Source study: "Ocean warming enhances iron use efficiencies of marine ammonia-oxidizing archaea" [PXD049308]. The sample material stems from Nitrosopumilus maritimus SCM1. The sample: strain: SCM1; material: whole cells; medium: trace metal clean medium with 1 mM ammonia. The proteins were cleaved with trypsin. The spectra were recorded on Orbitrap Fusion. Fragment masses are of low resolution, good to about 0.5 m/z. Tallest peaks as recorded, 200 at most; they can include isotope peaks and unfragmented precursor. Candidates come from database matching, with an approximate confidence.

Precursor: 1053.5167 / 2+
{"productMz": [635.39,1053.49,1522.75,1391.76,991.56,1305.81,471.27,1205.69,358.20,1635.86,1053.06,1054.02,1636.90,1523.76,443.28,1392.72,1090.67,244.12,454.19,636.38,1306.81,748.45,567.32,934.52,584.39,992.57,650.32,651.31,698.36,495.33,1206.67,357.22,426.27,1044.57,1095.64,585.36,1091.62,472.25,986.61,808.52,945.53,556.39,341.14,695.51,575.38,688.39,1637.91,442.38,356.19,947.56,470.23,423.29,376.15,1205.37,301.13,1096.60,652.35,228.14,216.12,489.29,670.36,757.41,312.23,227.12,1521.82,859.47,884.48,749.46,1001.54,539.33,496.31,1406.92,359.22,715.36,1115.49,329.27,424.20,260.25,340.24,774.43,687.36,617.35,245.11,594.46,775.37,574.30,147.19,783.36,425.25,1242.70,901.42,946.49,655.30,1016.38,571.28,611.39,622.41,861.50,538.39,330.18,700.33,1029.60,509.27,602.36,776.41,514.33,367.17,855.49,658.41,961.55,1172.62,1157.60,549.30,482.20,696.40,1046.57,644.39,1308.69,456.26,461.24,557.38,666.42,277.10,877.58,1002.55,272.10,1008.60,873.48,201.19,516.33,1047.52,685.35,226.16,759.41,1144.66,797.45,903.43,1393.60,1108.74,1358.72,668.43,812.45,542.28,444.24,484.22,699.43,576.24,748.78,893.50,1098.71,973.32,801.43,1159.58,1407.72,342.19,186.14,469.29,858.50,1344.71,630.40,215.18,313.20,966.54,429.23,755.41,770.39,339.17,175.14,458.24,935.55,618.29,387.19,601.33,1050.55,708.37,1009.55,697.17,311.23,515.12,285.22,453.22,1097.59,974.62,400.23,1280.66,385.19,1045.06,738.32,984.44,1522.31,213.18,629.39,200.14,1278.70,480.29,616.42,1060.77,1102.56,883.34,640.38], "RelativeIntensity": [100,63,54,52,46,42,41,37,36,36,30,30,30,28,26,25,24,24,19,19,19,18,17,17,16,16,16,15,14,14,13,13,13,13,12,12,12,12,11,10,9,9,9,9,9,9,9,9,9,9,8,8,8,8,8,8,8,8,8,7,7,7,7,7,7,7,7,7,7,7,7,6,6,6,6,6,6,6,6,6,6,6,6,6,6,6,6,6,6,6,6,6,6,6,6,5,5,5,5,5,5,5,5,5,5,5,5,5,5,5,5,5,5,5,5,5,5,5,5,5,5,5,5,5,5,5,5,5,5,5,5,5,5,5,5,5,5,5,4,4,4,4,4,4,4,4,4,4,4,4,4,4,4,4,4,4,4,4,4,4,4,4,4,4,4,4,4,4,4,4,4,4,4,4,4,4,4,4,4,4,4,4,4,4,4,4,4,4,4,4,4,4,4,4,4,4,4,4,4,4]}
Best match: NEGGIIMWDVGGEIPDYIK (prob. 99%)
Molecular formula: C95H144N22O30S | Monoisotopic mass: 2105.0139 Da | Bonds covered: 17 of 18 | Species: Nitrosopumilus maritimus | Neutral mass: 2105.019 Da | Residues whose order the peaks leave open: N1-E2
Interpreted peaks:
147.19	y1
216.12	a2
226.16	b2-18
227.12	b2-17
244.12	b2
260.25	y2
301.13	b3
340.24	b4-18
341.14	b4-17
358.20	b4
359.22	b4 M+1
423.29	y3
443.28	a5
453.22	b5-18
454.19	b5-17
471.27	b5
472.25	b5 M+1
538.39	y4
556.39	a6
567.32	b6-17
584.39	b6
617.35	y5-18
635.39	y5
636.38	y5 M+1
698.36	b7-17
699.43	b7-17 M+1
715.36	b7
748.45	y6
859.47	y7-18
873.48	a8
877.58	y7
884.48	b8-17
901.42	b8
934.52	y8
935.55	y8 M+1
991.56	y9
992.57	y9 M+1
1044.57	parent-18^2
1090.67	y10
1091.62	y10 M+1
1115.49	b10
1172.62	b11
1205.69	y11
1206.67	y11 M+1
1358.72	b13
1391.76	y12
1392.72	y12 M+1
1522.75	y13
1523.76	y13 M+1
1635.86	y14
1636.90	y14 M+1